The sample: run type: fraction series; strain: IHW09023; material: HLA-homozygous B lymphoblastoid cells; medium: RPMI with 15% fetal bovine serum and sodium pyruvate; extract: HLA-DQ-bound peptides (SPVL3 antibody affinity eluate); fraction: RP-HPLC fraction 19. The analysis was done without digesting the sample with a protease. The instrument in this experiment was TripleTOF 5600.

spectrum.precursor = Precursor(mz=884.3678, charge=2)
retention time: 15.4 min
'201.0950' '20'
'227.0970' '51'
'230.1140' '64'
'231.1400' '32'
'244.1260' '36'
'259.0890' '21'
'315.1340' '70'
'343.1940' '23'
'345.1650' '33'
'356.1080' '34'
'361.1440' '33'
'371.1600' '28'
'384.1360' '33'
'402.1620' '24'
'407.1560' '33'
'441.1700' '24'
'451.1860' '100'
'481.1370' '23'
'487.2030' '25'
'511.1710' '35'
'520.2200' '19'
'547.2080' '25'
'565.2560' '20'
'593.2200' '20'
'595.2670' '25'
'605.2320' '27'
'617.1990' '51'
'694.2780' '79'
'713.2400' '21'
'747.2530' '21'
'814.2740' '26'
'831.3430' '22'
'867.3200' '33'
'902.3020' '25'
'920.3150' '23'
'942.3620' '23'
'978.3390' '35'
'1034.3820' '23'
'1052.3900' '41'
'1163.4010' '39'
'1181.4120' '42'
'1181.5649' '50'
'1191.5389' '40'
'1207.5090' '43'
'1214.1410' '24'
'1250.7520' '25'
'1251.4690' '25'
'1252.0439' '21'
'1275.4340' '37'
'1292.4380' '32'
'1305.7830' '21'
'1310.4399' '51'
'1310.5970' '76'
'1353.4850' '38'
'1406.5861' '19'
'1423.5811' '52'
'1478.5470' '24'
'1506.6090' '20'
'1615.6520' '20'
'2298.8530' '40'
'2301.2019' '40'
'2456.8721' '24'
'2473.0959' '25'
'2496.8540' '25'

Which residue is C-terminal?
Proline (P)

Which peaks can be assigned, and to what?
244.1260 y2; 345.1650 y3; 831.3430 y7; 315.1340 b3; 402.1620 b4; 694.2780 b6; 1052.3900 b9; 1181.4120 b10; 1310.4399 b11; 1423.5811 b12; 227.0970 y2-NH3; 547.2080 b5-H2O; 920.3150 b8-NH3; 1034.3820 b9-H2O; 1163.4010 b10-H2O; 1292.4380 b11-H2O; 1506.6090 b13-H2O; 343.1940 int(LTQ); 407.1560 int(YEN); 451.1860 int(AESY); 487.2030 int(DEEL)

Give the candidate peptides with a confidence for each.
NAESYENEDEELTQP [0.99]

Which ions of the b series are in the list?
b3, b4, b6, b9, b10, b11 and b12.

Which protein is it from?
B-lymphocyte antigen CD19 (CD19, P15391), residues 457 to 471.

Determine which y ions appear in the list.
y2, y3 and y7.